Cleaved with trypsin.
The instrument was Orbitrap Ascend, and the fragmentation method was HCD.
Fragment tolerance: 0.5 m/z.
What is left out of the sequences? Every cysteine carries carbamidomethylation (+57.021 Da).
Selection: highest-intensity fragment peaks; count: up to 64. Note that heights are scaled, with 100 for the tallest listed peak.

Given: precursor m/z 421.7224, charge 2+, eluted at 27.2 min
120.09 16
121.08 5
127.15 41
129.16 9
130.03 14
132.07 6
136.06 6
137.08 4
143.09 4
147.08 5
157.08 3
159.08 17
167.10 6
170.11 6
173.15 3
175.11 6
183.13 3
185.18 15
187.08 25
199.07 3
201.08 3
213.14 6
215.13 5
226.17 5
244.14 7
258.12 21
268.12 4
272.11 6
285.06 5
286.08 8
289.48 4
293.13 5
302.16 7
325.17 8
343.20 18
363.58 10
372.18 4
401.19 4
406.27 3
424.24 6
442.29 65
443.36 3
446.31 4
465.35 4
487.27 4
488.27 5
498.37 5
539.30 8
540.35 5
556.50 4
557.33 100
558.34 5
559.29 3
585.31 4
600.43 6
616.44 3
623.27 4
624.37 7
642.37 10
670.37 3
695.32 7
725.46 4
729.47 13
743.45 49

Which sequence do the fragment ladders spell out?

The precursor has m/z 421.7224 and charge 2+, which gives a neutral mass of 841.430 Da.

With water plus a proton (19.018) as the starting point, the y ladder from the C-terminus reads:
y? 185.18: +166.16 = an open gap
y? 343.20: +158.02 = a gap that could be A + S, or G + T
y? 442.29: +99.09 = V
y? 557.33: +115.04 = D
y? 743.45: +186.12 = W
Gap between the last y ion and the whole peptide (MH+): 98.99 = V

That gives VWDV[158.02 Da][166.16 Da]; these steps do not settle the rest.

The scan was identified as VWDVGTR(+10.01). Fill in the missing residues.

158.02: GT, 158.069 by calculation
166.16: R(+10.01), 166.109 by calculation
The peptide's calculated mass is 841.432 Da.

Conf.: 0.99
Peaks accounted for: [(159.08, "W immonium"), (167.10, "y1-H2O"), (185.18, "y1"), (258.12, "a2"), (325.17, "y3-H2O"), (343.20, "y3"), (401.19, "b3"), (424.24, "y4-H2O"), (442.29, "y4"), (443.36, "y4 isotope"), (557.33, "y5"), (558.34, "y5 isotope"), (725.46, "y6-H2O"), (743.45, "y6")]